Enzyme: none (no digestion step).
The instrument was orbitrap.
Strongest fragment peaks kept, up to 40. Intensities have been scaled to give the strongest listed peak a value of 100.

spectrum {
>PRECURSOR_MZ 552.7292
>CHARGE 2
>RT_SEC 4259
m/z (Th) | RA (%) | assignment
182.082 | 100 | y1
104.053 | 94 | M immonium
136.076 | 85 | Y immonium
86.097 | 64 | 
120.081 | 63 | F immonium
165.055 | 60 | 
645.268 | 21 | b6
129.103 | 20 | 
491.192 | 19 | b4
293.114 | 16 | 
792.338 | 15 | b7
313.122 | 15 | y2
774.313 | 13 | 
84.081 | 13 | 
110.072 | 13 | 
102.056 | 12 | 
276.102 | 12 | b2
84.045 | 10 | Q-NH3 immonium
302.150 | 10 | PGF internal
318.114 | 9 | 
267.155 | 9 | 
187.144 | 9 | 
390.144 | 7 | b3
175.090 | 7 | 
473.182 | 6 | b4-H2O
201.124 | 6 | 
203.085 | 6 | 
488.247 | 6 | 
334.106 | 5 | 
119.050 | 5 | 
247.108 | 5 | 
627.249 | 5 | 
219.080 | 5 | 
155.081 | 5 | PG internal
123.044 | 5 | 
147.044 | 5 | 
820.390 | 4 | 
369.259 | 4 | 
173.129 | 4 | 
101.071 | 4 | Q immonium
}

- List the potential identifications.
  M(+15.99)QNTPGFMY, confident

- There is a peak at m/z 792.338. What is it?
  The ion b7 accounts for m/z 792.338: the first 7 residues (MQNTPGF), charge 1+.